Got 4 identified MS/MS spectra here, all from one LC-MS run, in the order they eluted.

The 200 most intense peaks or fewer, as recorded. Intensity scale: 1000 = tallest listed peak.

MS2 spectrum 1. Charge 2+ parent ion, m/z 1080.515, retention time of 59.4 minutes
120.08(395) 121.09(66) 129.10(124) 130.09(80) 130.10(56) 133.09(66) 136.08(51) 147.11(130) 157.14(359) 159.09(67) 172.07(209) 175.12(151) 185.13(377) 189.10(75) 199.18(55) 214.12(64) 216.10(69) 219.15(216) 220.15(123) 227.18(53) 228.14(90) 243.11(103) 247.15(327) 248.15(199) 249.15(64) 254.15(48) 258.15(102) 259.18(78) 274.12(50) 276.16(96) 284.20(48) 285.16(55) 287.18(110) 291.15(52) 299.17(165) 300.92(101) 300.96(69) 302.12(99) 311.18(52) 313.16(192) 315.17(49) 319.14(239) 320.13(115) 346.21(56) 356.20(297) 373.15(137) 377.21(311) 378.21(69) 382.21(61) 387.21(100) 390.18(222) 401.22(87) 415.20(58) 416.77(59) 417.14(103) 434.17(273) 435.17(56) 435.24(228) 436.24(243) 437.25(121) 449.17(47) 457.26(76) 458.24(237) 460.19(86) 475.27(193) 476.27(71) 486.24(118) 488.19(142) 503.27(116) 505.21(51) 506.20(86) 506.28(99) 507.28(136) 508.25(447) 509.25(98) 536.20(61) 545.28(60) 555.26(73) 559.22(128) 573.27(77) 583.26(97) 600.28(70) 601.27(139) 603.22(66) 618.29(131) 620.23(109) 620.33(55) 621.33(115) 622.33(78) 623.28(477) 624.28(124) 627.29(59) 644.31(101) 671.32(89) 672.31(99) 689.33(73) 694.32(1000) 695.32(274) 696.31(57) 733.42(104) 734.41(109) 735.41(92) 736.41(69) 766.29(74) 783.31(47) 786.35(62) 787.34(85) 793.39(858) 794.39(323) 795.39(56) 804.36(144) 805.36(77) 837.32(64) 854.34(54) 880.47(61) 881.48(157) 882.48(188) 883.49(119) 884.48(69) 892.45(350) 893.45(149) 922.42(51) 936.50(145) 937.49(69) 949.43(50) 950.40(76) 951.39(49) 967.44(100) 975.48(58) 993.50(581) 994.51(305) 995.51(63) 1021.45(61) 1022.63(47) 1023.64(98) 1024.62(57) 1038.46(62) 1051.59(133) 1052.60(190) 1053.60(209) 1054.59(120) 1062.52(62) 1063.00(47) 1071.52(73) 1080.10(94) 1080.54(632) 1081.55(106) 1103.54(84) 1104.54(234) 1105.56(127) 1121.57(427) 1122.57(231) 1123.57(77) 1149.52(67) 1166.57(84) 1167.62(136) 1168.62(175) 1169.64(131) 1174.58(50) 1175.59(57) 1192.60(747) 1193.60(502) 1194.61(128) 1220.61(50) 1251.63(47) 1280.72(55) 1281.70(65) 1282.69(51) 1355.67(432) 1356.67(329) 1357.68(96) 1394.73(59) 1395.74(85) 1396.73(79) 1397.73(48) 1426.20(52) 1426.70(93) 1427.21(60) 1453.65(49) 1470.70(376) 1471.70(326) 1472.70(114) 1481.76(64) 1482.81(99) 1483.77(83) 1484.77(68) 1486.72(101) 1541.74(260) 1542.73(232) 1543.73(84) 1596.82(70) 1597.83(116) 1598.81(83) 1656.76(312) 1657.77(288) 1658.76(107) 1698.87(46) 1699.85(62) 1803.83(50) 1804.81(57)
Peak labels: 147.11 (y1 +K), 276.16 (y2 +E), 377.21 (y3 +T), 508.25 (y4 +M), 623.28 (y5 +D), 694.32 (y6 +A), 793.39 (y7 +V), 892.45 (y8 +V), 993.50 (y9 +T), 1121.57 (y10 +Q), 1192.60 (y11 +A), 1355.67 (y12 +Y), 1470.70 (y13 +D), 1541.74 (y14 +A), 1656.76 (y15 +D), 1803.83 (y16 +F), 185.13 (b2 +AL), 299.17 (b3 +N), 356.20 (b4 +G), 503.27 (b5 +F), 618.29 (b6 +D), 689.33 (b7 +A), 804.36 (b8 +D), 967.44 (b9 +Y), 1038.46 (b10 +A), 129.10 (y1-H2O), 130.09 (y1-NH3), 258.15 (y2-H2O), 1104.54 (y10-NH3), 1174.58 (y11-H2O), 922.42 (y17-NH3^2+), 486.24 (b5-NH3), 600.28 (b6-H2O), 601.27 (b6-NH3), 671.32 (b7-H2O), 672.31 (b7-NH3), 786.35 (b8-H2O), 787.34 (b8-NH3), 950.40 (b9-NH3), 1021.45 (b10-NH3), 157.14 (a2), 475.27 (a5), 172.07 (int. NG), 228.14 (int. LN), 285.16 (int. LNG), 319.14 (int. NGF), 320.13 (int. GFD), 434.17 (int. NGFD), 449.17 (int. FDAD), 120.08 (immonium F), 136.08 (immonium Y), 121.09 (immonium F isotope), 476.27 (a5 isotope), 509.25 (y4 isotope), 624.28 (y5 isotope), 695.32 (y6 isotope), 794.39 (y7 isotope), 795.39 (y7 2nd isotope), 893.45 (y8 isotope), 994.51 (y9 isotope), 995.51 (y9 2nd isotope), 1105.56 (y10-NH3 isotope), 1122.57 (y10 isotope), 1123.57 (y10 2nd isotope), 1175.59 (y11-H2O isotope), 1193.60 (y11 isotope), 1194.61 (y11 2nd isotope), 1356.67 (y12 isotope), 1357.68 (y12 2nd isotope), 1471.70 (y13 isotope), 1472.70 (y13 2nd isotope), 1542.73 (y14 isotope), 1543.73 (y14 2nd isotope), 1657.77 (y15 isotope), 1658.76 (y15 2nd isotope)
Best hit: ALNGFDADYAQTVVADMTEK isolated at M+1 (confidence 99%)
Theoretical neutral mass: 2157.9888 Da | Backbone bonds with an ion: 18 of 19

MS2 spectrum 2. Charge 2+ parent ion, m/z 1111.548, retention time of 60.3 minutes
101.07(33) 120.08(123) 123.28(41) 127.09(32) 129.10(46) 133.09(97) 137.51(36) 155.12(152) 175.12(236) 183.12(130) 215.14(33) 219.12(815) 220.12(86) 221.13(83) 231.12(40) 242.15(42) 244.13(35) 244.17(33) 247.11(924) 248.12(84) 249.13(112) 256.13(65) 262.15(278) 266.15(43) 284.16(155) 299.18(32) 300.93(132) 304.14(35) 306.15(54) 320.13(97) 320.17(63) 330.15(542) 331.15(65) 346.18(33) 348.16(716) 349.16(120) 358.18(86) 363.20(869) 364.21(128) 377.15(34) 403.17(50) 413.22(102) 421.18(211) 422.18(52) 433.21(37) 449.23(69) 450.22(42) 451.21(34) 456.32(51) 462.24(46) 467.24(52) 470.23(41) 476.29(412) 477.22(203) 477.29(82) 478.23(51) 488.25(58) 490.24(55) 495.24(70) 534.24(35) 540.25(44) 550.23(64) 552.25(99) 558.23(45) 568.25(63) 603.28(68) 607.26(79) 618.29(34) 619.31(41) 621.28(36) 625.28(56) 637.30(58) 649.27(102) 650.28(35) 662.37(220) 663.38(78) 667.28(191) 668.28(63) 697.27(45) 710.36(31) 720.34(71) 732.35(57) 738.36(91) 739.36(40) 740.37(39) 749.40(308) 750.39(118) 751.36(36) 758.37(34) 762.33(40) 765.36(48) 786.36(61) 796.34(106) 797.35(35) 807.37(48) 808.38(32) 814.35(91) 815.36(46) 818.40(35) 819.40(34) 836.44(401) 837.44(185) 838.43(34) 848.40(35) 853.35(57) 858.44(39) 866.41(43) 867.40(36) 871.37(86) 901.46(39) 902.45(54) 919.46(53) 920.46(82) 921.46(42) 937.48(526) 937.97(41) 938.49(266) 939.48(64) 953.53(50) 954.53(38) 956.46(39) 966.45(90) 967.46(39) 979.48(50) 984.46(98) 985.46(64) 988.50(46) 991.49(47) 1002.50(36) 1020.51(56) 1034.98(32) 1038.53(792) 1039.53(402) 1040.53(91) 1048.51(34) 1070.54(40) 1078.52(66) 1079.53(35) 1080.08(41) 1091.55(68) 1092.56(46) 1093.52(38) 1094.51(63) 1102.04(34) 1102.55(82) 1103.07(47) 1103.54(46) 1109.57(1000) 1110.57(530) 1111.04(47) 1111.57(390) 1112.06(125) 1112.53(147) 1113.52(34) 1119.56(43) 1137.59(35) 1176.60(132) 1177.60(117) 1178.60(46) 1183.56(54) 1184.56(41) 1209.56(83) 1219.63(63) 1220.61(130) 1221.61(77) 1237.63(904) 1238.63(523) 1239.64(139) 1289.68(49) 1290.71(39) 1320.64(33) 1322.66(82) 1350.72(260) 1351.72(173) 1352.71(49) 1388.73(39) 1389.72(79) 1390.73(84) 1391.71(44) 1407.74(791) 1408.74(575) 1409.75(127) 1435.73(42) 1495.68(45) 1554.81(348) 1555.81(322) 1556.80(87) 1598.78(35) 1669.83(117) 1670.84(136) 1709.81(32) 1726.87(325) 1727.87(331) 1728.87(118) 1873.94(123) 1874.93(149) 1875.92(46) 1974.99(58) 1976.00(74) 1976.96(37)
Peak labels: 175.12 (y1 +R), 262.15 (y2 +S), 363.20 (y3 +T), 476.29 (y4 +I), 662.37 (y5 +W), 749.40 (y6 +S), 836.44 (y7 +S), 937.48 (y8 +T), 1038.53 (y9 +T), 1109.57 (y10 +A), 1237.63 (y11 +Q), 1350.72 (y12 +L), 1407.74 (y13 +G), 1554.81 (y14 +F), 1669.83 (y15 +D), 1726.87 (y16 +G), 1873.94 (y17 +F), 1974.99 (y18 +T), 247.11 (b2 +M(+15.99)V), 348.16 (b3 +T), 495.24 (b4 +F), 552.25 (b5 +G), 667.28 (b6 +D), 814.35 (b7 +F), 871.37 (b8 +G), 984.46 (b9 +L), 1183.56 (b11 +QA), 346.18 (y3-NH3), 920.46 (y8-NH3), 1219.63 (y11-H2O), 1220.61 (y11-NH3), 1389.72 (y13-H2O), 1390.73 (y13-NH3), 979.48 (y18-NH3^2+), 183.12 (b2-CH4SO), 284.16 (b3-CH4SO), 330.15 (b3-H2O), 477.22 (b4-H2O), 488.25 (b5-CH4SO), 534.24 (b5-H2O), 603.28 (b6-CH4SO), 649.27 (b6-H2O), 796.34 (b7-H2O), 966.45 (b9-H2O), 1094.51 (b10-H2O), 1119.56 (b11-CH4SO), 219.12 (a2), 320.17 (a3), 467.24 (a4), 786.36 (a7), 956.46 (a9), 1102.04 (precursor-H2O^2+), 1111.04 (precursor^2+), 215.14 (int. IT), 221.13 (int. TF-CO), 231.12 (int. TF-H2O), 242.15 (int. LQ), 249.13 (int. TF), 299.18 (int. GLQ), 306.15 (int. TFG), 320.13 (int. FGD), 377.15 (int. GDFG), 421.18 (int. TFGD), 433.21 (int. DFGL), 101.07 (immonium Q), 120.08 (immonium F), 220.12 (a2 isotope), 248.12 (b2 isotope), 349.16 (b3 isotope), 364.21 (y3 isotope), 422.18 (int. TFGD isotope), 477.29 (y4 isotope), 478.23 (b4-H2O isotope), 650.28 (b6-H2O isotope), 663.38 (y5 isotope), 797.35 (b7-H2O isotope), 815.36 (b7 isotope), 837.44 (y7 isotope), 921.46 (y8-NH3 isotope), 938.49 (y8 isotope), 1039.53 (y9 isotope), 1040.53 (y9 2nd isotope), 1110.57 (y10 isotope), 1111.57 (y10 2nd isotope), 1184.56 (b11 isotope), 1221.61 (y11-NH3 isotope), 1238.63 (y11 isotope), 1239.64 (y11 2nd isotope), 1351.72 (y12 isotope), 1352.71 (y12 2nd isotope), 1408.74 (y13 isotope), 1409.75 (y13 2nd isotope), 1555.81 (y14 isotope), 1670.84 (y15 isotope), 1727.87 (y16 isotope), 1728.87 (y16 2nd isotope), 1874.93 (y17 isotope), 1875.92 (y17 2nd isotope), 1976.00 (y18 isotope)
Best hit: M(+15.99)VTFGDFGLQATTSSWITSR isolated at M+1 (confidence 99%)
Theoretical neutral mass: 2220.0521 Da | Backbone bonds with an ion: 18 of 19

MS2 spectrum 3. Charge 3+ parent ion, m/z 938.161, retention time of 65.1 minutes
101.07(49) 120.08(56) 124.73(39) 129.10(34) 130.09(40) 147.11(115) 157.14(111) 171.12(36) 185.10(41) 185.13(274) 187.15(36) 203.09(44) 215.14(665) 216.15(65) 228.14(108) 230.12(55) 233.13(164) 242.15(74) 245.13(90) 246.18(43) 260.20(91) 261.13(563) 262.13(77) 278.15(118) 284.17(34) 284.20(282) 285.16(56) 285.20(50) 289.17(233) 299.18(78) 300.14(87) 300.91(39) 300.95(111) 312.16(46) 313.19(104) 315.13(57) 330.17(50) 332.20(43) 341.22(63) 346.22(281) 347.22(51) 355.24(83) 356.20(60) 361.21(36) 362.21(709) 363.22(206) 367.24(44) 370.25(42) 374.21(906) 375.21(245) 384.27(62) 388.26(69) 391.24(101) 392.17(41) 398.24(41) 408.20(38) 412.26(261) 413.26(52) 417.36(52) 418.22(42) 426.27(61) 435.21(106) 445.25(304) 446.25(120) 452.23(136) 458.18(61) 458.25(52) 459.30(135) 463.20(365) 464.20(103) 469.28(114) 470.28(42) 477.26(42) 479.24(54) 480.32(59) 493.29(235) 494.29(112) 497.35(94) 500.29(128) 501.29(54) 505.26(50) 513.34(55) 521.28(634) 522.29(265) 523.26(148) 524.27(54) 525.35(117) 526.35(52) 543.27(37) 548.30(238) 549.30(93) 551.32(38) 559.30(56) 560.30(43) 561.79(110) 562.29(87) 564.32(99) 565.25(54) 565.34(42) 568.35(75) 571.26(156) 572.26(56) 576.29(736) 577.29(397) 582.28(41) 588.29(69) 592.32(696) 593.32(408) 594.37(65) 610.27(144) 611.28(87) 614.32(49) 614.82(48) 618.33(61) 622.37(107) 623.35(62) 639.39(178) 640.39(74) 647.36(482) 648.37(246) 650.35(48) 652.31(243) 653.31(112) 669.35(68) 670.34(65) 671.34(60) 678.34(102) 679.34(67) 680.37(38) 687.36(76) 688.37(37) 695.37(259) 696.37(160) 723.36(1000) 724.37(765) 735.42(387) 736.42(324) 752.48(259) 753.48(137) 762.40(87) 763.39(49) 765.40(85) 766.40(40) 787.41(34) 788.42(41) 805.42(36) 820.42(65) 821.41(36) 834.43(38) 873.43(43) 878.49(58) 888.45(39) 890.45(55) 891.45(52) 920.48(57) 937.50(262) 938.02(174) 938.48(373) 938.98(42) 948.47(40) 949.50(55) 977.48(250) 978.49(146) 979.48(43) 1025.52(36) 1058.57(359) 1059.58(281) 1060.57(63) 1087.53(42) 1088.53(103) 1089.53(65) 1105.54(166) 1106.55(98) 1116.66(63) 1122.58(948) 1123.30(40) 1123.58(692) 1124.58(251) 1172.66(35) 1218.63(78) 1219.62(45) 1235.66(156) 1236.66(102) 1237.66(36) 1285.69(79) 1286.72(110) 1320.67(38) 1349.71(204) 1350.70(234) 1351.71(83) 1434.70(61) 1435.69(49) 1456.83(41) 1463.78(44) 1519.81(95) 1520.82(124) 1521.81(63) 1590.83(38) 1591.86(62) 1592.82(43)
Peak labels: 147.11 (y1 +K), 260.20 (y2 +L), 388.26 (y3 +Q), 459.30 (y4 +A), 647.36 (y6 +GM), 762.40 (y7 +D), 890.45 (y8 +Q), 977.48 (y9 +S), 1105.54 (y10 +Q), 1218.63 (y11 +L), 1434.70 (y13 +DT), 230.12 (b2 +QT), 588.29 (b5 +MNL), 687.36 (b6 +V), 834.43 (b7 +F), 948.47 (b9 +GG), 1592.82 (b15), 129.10 (y1-H2O), 130.09 (y1-NH3), 370.25 (y3-H2O), 1087.53 (y10-H2O), 1088.53 (y10-NH3), 765.40 (y14-H2O^2+), 458.18 (b4-NH3), 571.26 (b5-NH3), 669.35 (b6-H2O), 670.34 (b6-NH3), 873.43 (b8-H2O), 101.07 (a1), 560.30 (a5), 920.48 (a9), 120.08 (immonium F), 572.26 (b5-NH3 isotope), 648.37 (y6 isotope), 671.34 (b6-NH3 isotope), 688.37 (b6 isotope), 891.45 (y8 isotope), 1089.53 (y10-NH3 isotope), 1106.55 (y10 isotope), 1219.62 (y11 isotope), 1435.69 (y13 isotope)
Best hit: QTMNLVFGGLTTLDTLQSQDGMAQLK isolated at M+2 (confidence 90%)
Theoretical neutral mass: 2809.3990 Da | Backbone bonds with an ion: 16 of 25

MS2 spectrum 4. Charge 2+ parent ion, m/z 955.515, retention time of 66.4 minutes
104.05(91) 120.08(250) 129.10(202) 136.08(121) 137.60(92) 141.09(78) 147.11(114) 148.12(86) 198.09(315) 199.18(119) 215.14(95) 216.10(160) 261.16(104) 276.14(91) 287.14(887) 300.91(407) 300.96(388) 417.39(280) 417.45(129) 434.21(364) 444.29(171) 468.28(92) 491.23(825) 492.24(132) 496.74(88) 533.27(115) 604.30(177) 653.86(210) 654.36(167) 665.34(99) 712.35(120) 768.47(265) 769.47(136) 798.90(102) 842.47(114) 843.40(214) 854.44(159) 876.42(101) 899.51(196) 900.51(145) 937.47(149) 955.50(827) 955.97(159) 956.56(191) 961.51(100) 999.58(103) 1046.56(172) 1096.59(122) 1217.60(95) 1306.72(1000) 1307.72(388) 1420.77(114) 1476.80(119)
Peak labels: 147.11 (y1 +K), 261.16 (y2 +N), 854.44 (y7), 1096.59 (y9 +LE), 1476.80 (y13), 216.10 (b2 +(+43.01)-TA), 287.14 (b3 +A), 434.21 (b4 +F), 491.23 (b5 +G), 604.30 (b6 +L), 1306.72 (b12), 653.86 (b12^2+), 129.10 (y1-H2O), 198.09 (b2-H2O), 276.14 (int. AFG), 120.08 (immonium F), 492.24 (b5 isotope), 654.36 (b12^2+ isotope), 1307.72 (b12 isotope)
Best hit: (+43.01)-TAAFGLPILEHIDLDNK (confidence 90%)
Theoretical neutral mass: 1908.9945 Da | Backbone bonds with an ion: 10 of 16

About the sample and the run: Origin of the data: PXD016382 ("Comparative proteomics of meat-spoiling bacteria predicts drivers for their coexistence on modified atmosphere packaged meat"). Sample details: material: bacterial cells; medium: meat simulation medium; time: exponential growth phase. Proteins were proteolysed with trypsin. These are HCD spectra acquired on Q Exactive HF-X.